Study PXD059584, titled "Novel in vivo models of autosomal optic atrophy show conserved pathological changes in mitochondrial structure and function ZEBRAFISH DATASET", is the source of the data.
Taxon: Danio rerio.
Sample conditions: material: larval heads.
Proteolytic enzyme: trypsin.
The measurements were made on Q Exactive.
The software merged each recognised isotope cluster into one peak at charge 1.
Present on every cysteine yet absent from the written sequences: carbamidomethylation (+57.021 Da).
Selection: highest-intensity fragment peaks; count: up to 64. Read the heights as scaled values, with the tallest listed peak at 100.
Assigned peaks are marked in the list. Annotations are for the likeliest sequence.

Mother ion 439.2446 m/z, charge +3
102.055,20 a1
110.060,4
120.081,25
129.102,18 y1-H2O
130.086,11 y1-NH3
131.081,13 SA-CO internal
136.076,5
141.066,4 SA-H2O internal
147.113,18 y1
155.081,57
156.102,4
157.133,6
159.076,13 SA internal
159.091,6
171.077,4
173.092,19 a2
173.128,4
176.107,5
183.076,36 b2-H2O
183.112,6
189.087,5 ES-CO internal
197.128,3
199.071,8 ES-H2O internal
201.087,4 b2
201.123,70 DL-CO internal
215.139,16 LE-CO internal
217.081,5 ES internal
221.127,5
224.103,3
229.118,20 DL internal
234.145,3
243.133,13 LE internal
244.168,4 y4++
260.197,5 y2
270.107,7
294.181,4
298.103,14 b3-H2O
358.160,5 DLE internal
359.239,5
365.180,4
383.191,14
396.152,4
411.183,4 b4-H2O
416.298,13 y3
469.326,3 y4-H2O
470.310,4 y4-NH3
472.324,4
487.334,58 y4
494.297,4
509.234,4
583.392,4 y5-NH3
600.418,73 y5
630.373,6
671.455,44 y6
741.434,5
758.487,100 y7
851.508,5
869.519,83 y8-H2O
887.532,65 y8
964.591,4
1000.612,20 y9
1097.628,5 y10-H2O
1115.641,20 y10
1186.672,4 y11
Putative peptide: EADLESALARLK (0.99)
Modifications: none
Molecular formula: C56H98N16O20
Mass error: -1.8 ppm
Explained intensity: 80%
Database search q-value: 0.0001
Protein's organism: Danio rerio